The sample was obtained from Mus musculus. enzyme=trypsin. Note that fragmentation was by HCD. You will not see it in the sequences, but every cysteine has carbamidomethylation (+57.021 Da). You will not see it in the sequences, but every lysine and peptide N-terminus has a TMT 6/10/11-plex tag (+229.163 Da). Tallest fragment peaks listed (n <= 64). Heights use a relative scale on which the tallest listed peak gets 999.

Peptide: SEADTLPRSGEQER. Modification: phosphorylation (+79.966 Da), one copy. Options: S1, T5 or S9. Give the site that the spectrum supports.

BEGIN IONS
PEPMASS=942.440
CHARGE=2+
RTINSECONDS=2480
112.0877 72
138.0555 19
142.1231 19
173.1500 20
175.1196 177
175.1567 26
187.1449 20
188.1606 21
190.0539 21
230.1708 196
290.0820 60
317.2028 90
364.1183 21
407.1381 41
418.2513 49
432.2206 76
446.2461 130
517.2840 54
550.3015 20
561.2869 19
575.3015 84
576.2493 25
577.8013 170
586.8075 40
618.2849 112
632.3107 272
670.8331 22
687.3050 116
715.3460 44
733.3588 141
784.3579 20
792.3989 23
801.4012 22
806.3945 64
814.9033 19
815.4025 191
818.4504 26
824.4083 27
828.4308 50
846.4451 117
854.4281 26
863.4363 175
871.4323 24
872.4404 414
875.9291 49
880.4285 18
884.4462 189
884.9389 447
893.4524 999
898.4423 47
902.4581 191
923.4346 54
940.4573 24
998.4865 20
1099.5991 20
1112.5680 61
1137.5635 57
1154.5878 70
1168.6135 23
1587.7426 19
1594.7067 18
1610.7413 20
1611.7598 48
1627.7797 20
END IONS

The modification sits at S9, so the peptide is SEADTLPRS[Phospho]GEQER. Ion evidence (b8++ at 550.3015, b5+ at 733.3588 and b6+ at 846.4451) fits S9, not T5. The site that agrees with b2+ at 446.2461, b4+ at 632.3107 and b5+ at 733.3588 is S9 and not S1.

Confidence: firm, 99%
Ions assigned: {"y1+": 175.1196, "y3+": 432.2206, "y5+": 618.2849, "b1+": 317.2028, "b2+": 446.2461, "b3+": 517.2840, "b4+": 632.3107, "b5+": 733.3588, "b6+": 846.4451, "b8+": 1099.5991, "b8++": 550.3015, "y6-H3PO4+": 687.3050, "y8-H3PO4+": 940.4573, "y10-H3PO4+": 1154.5878, "y10-H3PO4++": 577.8013, "y12-H3PO4++": 670.8331, "b5-H2O+": 715.3460, "b6-H2O+": 828.4308, "b9-H3PO4+": 1168.6135, "b13-H3PO4++": 806.3945, "a2+": 418.2513, "a6+": 818.4504, "parent-H3PO4++": 893.4524, "imm. R-NH3": 112.0877, "intact tag": 230.1708}